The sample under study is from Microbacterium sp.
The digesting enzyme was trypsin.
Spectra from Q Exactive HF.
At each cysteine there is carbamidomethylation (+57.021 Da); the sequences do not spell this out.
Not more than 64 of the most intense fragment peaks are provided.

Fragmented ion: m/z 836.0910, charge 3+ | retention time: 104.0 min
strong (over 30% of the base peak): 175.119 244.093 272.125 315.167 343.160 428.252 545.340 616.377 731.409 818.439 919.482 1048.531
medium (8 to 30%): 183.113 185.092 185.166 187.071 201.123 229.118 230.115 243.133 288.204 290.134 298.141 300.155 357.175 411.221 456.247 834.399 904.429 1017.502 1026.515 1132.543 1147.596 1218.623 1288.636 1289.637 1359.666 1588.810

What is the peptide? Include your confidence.
VGDAIDFWRVEAVETSDAGSLLR
Estimated confidence: 99%
Other contenders: none in contention

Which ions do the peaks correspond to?
y1+ at 175.12; int(SL-H2O) at 183.11; int(DA) at 187.07; int(SL) at 201.12; int(ID) at 229.12; int(GDA) at 244.09; b3+ at 272.13; y2+ at 288.20; int(DAI) at 300.16; a4+ at 315.17; b4+ at 343.16; int(GDAI) at 357.18; a5+ at 428.25; b5+ at 456.25; y5+ at 545.34; y6+ at 616.38; y7+ at 731.41; y8+ at 818.44; b8+ at 904.43; y9+ at 919.48; y18-NH3++ at 1017.50; y10+ at 1048.53; y11+ at 1147.60; y12+ at 1218.62; b11+ at 1288.64; b11+ 13C at 1289.64; b12+ at 1359.67

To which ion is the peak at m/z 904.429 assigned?
The m/z 904.429 peak is b8+, meaning the first 8 residues (VGDAIDFW), charge 1+.

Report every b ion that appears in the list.
b3, b4, b5, b8, b11 and b12.

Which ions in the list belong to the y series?
y1, y2, y5, y6, y7, y8, y9, y10, y11 and y12.

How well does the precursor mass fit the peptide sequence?
Expected m/z 836.0906; deviation +0.5 ppm.